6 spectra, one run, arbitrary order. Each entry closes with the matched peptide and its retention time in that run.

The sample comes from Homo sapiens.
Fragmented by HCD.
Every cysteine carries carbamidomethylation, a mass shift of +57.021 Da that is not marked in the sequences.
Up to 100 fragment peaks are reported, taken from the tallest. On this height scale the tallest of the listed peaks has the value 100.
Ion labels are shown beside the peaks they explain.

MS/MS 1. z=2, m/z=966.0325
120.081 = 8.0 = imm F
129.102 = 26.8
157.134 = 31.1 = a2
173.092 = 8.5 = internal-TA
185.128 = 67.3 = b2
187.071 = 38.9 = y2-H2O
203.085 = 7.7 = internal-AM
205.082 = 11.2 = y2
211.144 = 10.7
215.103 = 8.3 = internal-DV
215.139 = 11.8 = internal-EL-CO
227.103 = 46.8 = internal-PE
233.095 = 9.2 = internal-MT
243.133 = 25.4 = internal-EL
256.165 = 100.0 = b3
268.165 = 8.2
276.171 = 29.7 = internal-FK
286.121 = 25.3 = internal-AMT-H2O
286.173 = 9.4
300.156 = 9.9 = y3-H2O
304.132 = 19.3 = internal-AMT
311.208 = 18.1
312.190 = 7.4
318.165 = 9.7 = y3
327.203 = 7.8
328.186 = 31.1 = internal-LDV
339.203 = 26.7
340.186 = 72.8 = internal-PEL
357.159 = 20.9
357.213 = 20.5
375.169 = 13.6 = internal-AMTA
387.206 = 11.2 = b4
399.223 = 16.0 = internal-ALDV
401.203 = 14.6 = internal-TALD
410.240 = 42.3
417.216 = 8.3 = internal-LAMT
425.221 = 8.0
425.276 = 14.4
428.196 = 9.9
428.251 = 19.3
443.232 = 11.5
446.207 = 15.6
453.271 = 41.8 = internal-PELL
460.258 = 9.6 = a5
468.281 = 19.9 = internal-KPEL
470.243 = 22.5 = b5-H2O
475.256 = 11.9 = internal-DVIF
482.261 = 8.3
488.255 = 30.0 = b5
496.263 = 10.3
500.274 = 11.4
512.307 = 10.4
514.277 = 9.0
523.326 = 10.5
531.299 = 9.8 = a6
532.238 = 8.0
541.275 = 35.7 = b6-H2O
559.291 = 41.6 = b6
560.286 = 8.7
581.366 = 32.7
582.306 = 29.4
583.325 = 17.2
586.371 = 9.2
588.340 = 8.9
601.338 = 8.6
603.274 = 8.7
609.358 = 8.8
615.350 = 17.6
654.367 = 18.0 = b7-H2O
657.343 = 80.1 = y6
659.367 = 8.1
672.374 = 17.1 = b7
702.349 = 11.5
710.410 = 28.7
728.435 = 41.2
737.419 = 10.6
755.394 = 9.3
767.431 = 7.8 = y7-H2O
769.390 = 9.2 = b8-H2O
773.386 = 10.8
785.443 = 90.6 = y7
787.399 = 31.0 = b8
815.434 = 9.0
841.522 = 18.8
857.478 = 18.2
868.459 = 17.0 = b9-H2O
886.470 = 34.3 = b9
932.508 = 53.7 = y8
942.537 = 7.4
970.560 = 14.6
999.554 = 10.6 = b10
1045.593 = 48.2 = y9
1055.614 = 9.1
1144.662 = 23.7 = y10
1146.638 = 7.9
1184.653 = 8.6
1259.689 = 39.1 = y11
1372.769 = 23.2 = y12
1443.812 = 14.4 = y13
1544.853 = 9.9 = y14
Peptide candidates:
* ALAMTALDVIFKPELLEG [99%]
Elution time: 60.6 minutes

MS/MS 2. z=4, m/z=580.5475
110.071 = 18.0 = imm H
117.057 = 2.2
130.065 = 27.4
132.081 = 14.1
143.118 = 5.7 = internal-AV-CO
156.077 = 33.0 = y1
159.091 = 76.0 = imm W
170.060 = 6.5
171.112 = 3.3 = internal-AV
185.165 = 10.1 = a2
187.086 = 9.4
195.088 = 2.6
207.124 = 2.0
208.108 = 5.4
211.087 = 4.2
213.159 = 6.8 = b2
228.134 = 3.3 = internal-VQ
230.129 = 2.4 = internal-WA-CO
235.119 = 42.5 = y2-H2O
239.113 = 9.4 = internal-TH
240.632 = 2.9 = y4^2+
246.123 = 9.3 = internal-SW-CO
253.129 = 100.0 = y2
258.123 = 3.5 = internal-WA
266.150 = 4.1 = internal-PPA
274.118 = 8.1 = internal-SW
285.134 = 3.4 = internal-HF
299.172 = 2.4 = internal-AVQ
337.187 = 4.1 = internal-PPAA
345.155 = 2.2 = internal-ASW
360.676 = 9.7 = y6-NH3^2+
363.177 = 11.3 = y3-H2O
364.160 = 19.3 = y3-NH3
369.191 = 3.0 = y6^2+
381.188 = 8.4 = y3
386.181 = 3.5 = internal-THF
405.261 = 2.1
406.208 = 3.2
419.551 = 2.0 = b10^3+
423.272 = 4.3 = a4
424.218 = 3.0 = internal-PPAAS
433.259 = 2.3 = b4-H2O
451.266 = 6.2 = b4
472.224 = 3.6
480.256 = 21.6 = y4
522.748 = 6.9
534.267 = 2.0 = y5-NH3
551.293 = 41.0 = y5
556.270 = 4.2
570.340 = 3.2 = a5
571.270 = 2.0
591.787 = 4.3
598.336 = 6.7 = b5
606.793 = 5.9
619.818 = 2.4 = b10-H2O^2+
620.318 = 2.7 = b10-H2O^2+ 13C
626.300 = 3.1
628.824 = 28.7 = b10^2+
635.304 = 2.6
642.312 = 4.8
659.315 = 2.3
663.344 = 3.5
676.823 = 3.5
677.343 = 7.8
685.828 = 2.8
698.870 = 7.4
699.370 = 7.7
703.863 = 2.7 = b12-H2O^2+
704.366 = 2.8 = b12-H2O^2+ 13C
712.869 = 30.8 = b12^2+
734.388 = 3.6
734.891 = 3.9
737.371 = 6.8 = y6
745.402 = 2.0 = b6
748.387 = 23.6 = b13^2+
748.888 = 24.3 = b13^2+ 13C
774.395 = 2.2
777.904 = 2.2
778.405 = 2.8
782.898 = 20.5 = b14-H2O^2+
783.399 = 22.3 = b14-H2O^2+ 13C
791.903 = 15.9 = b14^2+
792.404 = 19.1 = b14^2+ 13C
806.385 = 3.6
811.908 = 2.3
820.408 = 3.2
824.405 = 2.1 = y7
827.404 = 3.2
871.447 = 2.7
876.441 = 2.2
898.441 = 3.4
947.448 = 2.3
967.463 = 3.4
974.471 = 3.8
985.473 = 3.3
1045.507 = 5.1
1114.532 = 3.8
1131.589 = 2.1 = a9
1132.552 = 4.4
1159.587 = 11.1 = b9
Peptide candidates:
* VLTHFFEREPPAASWAVQPH [99%]
Elution time: 45.7 minutes

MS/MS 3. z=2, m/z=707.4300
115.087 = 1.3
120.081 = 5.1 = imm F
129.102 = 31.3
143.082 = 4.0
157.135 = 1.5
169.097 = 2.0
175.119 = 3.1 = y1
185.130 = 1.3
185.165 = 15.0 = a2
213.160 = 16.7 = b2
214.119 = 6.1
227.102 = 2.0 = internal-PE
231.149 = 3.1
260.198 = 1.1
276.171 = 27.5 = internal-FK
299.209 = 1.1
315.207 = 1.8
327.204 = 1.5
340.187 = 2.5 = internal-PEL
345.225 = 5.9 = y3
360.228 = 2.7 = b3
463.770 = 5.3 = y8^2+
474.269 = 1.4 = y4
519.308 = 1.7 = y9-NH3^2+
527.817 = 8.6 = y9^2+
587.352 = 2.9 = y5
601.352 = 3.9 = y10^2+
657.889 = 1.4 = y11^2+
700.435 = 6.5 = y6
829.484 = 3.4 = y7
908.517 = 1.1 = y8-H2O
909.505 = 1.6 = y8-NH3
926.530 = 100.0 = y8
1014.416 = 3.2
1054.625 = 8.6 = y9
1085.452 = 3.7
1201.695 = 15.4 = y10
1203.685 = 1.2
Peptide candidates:
* VIFKPELLEGIR [99%]
Elution time: 48.7 minutes

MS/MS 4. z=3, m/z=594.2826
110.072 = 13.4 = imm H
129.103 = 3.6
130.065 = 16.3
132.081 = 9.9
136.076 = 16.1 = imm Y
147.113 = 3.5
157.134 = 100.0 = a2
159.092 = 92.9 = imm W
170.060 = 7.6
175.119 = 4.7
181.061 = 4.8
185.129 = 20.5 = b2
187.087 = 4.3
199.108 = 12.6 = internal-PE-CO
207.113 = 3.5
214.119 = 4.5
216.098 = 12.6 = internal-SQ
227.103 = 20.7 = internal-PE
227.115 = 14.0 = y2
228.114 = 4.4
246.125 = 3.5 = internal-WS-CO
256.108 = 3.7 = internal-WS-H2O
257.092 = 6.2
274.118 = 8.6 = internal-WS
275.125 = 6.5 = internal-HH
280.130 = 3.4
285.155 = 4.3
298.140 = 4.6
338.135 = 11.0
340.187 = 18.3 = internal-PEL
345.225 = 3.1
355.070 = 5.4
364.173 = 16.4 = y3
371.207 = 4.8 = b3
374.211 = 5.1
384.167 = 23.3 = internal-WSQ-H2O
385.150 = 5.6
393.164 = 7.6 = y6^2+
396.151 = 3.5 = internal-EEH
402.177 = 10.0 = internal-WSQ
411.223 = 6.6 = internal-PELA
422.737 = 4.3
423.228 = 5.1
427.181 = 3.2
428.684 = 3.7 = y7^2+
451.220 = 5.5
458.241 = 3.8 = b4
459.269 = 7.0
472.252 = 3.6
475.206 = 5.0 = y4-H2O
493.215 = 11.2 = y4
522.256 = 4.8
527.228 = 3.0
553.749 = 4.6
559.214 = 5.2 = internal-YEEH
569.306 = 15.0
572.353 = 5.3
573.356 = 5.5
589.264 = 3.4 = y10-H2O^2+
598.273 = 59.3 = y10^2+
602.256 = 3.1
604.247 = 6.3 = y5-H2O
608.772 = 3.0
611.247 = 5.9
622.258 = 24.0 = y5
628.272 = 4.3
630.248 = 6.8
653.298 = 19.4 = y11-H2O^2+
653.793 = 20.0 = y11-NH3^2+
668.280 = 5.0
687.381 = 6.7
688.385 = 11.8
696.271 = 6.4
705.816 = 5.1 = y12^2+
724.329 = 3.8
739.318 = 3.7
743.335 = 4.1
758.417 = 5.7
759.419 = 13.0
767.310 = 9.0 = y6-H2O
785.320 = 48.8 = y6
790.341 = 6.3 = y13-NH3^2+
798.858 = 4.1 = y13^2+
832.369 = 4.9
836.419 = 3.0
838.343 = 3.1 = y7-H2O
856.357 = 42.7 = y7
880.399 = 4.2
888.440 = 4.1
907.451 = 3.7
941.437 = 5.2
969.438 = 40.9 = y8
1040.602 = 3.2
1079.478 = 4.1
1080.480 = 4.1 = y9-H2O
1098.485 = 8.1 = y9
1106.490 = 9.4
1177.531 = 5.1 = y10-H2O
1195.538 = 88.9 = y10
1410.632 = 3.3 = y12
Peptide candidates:
* AIWSQPELAYEEHHA [99%]
Elution time: 44.0 minutes

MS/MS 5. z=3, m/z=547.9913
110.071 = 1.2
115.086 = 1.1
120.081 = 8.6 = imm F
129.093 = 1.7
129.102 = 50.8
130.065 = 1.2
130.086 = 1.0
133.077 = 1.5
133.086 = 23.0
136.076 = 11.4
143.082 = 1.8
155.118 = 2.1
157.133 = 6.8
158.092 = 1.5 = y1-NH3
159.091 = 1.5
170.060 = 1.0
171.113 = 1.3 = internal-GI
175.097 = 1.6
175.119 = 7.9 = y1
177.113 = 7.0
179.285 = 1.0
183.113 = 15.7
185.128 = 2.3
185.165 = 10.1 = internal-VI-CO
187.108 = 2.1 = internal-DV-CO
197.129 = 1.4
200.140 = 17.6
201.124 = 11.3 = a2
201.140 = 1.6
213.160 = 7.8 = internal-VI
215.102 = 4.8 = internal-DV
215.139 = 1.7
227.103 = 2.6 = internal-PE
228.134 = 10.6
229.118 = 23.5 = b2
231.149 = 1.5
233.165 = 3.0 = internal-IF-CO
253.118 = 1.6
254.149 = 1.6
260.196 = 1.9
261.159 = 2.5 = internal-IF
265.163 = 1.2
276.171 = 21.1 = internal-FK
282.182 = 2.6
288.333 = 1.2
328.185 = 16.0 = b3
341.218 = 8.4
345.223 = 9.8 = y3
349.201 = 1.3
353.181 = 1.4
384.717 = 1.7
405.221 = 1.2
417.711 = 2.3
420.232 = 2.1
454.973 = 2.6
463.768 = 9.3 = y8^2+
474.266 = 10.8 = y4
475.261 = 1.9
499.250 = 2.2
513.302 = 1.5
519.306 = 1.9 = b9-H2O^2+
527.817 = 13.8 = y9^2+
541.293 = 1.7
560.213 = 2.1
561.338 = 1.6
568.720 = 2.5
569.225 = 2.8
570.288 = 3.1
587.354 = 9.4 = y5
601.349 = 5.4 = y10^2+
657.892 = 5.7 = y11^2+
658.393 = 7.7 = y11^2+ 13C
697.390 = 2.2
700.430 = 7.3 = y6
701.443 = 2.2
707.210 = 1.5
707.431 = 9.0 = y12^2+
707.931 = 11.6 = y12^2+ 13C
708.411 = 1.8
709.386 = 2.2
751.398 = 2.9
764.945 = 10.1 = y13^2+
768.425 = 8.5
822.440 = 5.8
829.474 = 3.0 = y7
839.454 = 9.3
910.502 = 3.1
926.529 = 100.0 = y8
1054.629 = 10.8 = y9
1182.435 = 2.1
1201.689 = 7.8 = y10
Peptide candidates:
* LDVIFKPELLEGIR [99%]
Elution time: 56.0 minutes

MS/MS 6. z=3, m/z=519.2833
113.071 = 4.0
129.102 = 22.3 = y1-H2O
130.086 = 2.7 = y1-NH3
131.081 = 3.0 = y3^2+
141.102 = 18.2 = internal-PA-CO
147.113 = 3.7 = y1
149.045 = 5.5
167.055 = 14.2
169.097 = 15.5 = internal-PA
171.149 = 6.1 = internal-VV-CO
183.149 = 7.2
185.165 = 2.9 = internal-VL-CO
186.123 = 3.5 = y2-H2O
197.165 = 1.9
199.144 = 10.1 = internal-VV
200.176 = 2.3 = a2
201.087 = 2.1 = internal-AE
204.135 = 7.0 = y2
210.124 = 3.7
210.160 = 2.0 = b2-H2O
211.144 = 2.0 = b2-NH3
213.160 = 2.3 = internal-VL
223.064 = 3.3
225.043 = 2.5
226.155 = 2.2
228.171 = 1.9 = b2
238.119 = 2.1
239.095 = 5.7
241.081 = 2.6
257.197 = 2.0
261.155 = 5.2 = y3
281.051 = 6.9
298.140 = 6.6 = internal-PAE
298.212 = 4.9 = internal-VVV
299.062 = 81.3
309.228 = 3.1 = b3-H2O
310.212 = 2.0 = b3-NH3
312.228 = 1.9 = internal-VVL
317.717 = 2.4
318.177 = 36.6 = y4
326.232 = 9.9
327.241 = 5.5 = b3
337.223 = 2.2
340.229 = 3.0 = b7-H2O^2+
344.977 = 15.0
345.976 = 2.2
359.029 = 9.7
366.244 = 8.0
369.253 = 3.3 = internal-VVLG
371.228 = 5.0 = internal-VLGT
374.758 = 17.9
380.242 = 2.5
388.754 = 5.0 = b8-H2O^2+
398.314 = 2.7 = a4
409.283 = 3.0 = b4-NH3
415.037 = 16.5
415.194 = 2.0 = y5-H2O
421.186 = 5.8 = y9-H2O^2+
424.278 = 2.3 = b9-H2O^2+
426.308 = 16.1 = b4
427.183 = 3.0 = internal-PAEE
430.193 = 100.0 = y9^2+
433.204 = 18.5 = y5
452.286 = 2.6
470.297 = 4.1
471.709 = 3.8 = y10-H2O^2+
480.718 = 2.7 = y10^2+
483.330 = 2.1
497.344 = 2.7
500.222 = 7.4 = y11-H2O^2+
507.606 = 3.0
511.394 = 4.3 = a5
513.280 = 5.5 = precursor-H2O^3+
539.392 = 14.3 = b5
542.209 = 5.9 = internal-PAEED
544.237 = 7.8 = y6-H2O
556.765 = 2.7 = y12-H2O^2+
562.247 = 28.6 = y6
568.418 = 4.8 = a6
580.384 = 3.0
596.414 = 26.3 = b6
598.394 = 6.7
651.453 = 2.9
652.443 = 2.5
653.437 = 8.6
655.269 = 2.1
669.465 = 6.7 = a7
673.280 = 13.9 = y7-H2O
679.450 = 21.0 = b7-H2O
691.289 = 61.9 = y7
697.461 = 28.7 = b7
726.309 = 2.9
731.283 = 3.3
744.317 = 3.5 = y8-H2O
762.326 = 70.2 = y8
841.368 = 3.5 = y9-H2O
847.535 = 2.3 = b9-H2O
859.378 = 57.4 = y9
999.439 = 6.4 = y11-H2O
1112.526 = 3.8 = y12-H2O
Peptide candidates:
* KVVVLGTPAEEDGGGK [99%]
Elution time: 31.9 minutes